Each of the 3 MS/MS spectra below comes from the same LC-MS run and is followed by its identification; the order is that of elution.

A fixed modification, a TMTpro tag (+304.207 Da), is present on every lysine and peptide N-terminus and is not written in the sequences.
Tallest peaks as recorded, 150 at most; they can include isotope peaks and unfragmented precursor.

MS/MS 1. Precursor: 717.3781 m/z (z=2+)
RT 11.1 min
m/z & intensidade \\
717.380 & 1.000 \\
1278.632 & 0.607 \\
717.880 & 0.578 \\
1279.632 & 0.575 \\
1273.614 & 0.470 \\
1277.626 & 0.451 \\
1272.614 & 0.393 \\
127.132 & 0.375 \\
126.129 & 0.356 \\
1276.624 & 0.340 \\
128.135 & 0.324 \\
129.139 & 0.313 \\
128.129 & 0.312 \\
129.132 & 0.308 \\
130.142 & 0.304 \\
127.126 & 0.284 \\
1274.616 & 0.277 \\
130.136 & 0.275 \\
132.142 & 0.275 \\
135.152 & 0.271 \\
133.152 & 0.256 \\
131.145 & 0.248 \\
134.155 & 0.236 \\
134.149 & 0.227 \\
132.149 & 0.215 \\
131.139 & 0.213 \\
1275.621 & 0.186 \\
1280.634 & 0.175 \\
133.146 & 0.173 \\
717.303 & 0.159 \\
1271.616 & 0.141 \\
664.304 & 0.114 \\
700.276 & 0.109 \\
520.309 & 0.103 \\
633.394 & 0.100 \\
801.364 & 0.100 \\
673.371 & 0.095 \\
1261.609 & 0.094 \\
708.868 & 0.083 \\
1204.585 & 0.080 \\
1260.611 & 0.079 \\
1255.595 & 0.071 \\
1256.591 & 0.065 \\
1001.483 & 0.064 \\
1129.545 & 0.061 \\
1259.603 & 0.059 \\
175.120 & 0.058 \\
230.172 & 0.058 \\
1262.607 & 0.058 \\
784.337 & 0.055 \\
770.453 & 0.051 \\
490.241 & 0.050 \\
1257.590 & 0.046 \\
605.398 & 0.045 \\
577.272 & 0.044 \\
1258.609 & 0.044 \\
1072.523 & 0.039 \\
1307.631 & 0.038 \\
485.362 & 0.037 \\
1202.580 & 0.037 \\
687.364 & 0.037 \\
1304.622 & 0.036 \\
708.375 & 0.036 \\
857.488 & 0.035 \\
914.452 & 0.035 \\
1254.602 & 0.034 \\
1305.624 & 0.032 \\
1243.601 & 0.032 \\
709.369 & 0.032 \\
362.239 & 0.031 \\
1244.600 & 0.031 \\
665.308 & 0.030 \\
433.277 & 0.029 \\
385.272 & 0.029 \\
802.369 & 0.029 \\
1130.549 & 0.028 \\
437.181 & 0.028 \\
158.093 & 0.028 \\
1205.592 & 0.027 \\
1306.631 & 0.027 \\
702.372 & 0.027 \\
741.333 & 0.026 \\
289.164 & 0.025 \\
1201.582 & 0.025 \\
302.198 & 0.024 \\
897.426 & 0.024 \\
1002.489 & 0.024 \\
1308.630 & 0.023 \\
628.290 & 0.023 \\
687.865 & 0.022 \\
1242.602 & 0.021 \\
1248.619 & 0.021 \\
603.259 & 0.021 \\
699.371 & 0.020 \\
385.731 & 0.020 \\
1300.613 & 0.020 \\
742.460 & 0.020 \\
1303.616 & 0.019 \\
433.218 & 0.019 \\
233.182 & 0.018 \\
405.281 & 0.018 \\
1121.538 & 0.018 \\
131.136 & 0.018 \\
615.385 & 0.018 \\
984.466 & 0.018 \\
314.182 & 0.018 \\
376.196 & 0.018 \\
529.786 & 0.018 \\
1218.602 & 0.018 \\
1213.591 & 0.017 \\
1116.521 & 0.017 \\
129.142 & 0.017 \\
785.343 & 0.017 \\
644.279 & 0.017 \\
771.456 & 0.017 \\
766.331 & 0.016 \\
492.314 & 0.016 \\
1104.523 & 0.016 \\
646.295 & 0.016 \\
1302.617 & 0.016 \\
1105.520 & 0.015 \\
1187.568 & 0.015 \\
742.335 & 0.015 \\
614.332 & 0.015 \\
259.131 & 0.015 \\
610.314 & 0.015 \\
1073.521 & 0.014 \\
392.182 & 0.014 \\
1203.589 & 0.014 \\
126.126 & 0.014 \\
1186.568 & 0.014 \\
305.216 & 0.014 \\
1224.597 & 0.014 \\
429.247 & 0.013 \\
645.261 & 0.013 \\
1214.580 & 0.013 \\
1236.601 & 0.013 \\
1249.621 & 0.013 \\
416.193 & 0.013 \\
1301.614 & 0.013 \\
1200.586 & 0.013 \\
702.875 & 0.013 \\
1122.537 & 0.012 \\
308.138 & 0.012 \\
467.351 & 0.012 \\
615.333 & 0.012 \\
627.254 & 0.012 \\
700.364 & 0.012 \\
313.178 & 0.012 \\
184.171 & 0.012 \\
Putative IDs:
  GASLHSSGGSGGR | very high
Ions assigned:
175.120,y1
289.164,y3
376.196,y4
433.218,y5
490.241,y6
577.272,y7
664.304,y8
801.364,y9
914.452,y10
1001.483,y11
1072.523,y12
362.239,b1
433.277,b2
520.309,b3
633.394,b4
770.453,b5
857.488,b6
429.247,b6²⁺
529.786,b9²⁺
158.093,y1-NH3
416.193,y5-NH3
646.295,y8-H2O
784.337,y9-NH3
392.182,y9-H2O²⁺
897.426,y10-NH3
615.385,b4-H2O
405.281,a2
492.314,a3
605.398,a4
742.460,a5
708.375,parent-H2O²⁺
708.868,parent-NH3²⁺
717.380,parent²⁺
305.216,cleaved tag
126.126,reporter
126.129,reporter
127.126,reporter
127.132,reporter
128.129,reporter
128.135,reporter
129.132,reporter
129.139,reporter
129.142,reporter
130.136,reporter
130.142,reporter
131.136,reporter
131.139,reporter
131.145,reporter
132.142,reporter
132.149,reporter
133.146,reporter
133.152,reporter
134.149,reporter
134.155,reporter
135.152,reporter
665.308,y8 M+1
709.369,parent-NH3²⁺ M+1
717.880,parent²⁺ M+1
771.456,b5 M+1
785.343,y9-NH3 M+1
802.369,y9 M+1
1002.489,y11 M+1
1073.521,y12 M+1

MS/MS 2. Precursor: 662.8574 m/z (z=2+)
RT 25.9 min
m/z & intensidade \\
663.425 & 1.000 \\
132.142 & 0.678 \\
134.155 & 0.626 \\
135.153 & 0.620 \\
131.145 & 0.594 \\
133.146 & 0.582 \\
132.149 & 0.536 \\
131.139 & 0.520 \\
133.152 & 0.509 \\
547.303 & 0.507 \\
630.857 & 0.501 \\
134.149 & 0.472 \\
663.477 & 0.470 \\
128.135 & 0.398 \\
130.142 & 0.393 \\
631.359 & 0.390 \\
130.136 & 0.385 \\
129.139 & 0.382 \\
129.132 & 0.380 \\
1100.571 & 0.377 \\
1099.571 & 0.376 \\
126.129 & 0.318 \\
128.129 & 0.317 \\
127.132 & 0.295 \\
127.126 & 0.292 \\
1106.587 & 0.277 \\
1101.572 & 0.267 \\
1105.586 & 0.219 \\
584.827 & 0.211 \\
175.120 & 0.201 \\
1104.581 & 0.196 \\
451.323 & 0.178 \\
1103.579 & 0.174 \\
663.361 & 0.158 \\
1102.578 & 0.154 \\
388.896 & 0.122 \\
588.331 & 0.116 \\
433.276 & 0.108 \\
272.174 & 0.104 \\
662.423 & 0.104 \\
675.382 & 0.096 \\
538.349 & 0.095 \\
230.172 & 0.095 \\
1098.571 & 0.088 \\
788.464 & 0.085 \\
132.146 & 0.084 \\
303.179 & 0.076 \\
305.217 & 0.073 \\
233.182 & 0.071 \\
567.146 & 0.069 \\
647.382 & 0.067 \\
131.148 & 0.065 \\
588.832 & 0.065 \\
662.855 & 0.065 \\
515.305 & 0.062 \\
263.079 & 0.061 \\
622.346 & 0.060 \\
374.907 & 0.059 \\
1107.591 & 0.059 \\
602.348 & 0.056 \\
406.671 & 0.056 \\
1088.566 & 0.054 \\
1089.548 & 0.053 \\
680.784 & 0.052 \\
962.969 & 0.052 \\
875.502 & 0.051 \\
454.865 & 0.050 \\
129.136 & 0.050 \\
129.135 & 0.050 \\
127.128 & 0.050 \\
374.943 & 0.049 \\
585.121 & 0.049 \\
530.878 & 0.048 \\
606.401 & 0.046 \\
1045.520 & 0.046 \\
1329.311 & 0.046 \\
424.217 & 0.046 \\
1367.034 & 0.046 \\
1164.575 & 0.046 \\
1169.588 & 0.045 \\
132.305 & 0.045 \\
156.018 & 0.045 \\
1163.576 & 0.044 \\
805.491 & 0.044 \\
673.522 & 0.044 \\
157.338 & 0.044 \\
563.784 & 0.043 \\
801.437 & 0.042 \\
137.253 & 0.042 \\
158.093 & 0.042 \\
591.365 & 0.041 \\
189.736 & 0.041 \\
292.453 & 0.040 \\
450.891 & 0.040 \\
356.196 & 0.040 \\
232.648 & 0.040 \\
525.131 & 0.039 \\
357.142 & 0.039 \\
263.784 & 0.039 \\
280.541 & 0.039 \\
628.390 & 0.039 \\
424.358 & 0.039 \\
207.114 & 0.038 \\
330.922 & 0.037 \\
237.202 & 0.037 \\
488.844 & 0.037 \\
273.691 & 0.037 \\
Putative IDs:
  QQNISM(+15.99)QR | high
Ions assigned:
175.120,y1
303.179,y2
433.276,b1
675.382,b3
788.464,b4
875.502,b5
158.093,y1-NH3
647.382,a3
630.857,parent-CH4SO²⁺
662.855,parent²⁺
305.217,cleaved tag
126.129,reporter
127.126,reporter
127.128,reporter
127.132,reporter
128.129,reporter
128.135,reporter
129.132,reporter
129.135,reporter
129.136,reporter
129.139,reporter
130.136,reporter
130.142,reporter
131.139,reporter
131.145,reporter
131.148,reporter
132.142,reporter
132.146,reporter
132.149,reporter
133.146,reporter
133.152,reporter
134.149,reporter
134.155,reporter
135.153,reporter
631.359,parent-CH4SO²⁺ M+1

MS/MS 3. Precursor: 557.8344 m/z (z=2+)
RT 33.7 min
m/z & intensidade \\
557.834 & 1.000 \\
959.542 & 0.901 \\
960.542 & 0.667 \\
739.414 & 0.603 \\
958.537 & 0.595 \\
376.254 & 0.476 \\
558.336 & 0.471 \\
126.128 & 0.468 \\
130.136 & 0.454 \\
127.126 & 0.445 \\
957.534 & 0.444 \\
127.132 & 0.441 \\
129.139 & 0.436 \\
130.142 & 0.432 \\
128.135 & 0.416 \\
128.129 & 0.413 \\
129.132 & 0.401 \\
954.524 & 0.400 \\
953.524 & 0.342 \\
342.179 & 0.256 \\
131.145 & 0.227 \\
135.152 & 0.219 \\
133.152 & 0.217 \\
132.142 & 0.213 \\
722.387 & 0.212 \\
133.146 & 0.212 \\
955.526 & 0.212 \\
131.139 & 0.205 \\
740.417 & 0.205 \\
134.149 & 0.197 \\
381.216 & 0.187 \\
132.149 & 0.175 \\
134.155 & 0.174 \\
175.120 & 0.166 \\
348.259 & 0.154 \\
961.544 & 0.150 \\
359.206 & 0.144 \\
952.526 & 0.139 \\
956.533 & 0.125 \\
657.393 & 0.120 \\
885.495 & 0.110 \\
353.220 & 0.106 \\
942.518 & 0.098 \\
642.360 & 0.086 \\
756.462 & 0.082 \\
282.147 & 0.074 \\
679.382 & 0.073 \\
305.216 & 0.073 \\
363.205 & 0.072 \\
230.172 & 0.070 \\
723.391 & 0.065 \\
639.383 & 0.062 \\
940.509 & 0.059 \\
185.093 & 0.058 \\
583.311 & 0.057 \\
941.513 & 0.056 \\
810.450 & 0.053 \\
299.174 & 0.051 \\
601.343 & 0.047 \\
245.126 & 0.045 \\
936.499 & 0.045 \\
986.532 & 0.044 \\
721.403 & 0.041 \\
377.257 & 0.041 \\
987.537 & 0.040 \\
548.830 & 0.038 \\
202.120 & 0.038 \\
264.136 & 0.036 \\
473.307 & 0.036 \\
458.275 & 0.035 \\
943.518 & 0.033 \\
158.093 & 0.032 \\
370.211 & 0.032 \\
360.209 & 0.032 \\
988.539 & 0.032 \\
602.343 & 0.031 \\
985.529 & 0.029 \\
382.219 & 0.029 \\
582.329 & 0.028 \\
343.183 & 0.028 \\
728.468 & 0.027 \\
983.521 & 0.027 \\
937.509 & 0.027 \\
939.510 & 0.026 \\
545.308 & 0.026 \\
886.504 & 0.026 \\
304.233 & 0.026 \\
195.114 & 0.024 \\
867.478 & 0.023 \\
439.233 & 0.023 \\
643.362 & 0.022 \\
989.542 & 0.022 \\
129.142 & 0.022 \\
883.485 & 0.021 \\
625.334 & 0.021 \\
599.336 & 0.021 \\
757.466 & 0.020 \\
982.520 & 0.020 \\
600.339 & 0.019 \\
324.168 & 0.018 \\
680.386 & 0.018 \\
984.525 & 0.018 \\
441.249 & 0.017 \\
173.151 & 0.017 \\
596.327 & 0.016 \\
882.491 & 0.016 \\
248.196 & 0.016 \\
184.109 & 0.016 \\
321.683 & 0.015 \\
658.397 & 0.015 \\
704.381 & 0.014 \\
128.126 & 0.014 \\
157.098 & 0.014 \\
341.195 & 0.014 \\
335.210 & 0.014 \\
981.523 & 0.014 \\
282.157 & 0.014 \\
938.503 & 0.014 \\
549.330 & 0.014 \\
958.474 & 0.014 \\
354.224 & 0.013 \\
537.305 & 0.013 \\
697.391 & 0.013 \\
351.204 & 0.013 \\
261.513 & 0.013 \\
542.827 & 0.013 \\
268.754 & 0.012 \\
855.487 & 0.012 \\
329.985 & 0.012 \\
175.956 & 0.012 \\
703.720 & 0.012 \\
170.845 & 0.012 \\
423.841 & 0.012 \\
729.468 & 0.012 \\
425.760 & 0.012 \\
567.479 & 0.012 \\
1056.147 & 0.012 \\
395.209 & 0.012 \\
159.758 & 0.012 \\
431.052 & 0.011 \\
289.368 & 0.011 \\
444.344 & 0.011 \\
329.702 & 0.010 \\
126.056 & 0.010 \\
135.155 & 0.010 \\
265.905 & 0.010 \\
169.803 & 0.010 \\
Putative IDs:
  APPSVPSR | very high
Ions assigned:
175.120,y1
359.206,y3
458.275,y4
545.308,y5
642.360,y6
321.683,y6²⁺
739.414,y7
370.211,y7²⁺
376.254,b1
473.307,b2
657.393,b4
756.462,b5
158.093,y1-NH3
245.126,y2-NH3
341.195,y3-H2O
342.179,y3-NH3
441.249,y4-NH3
625.334,y6-NH3
721.403,y7-H2O
722.387,y7-NH3
639.383,b4-H2O
348.259,a1
728.468,a5
548.830,parent-H2O²⁺
557.834,parent²⁺
264.136,int. PPS-H2O
282.147,int. PPS
381.216,int. PPSV
305.216,cleaved tag
126.128,reporter
127.126,reporter
127.132,reporter
128.126,reporter
128.129,reporter
128.135,reporter
129.132,reporter
129.139,reporter
129.142,reporter
130.136,reporter
130.142,reporter
131.139,reporter
131.145,reporter
132.142,reporter
132.149,reporter
133.146,reporter
133.152,reporter
134.149,reporter
134.155,reporter
135.152,reporter
135.155,reporter
343.183,y3-NH3 M+1
360.209,y3 M+1
377.257,b1 M+1
382.219,int. PPSV M+1
549.330,parent-H2O²⁺ M+1
558.336,parent²⁺ M+1
643.362,y6 M+1
658.397,b4 M+1
723.391,y7-NH3 M+1
729.468,a5 M+1
740.417,y7 M+1
757.466,b5 M+1

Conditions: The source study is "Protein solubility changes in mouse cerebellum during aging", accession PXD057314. Organism of origin: Mus musculus. The study examines how protein solubility in mouse cerebellum changes with age, profiling soluble and insoluble (insolubilome) tissue fractions. Samples were pooled in one 18-plex TMT set, and each run is one basic pH reverse phase fraction of that pooled mix. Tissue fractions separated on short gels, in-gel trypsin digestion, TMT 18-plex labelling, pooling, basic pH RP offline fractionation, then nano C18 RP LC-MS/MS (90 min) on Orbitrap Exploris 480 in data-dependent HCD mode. Digestion: trypsin. Data were collected with HCD fragmentation on Orbitrap Exploris 480.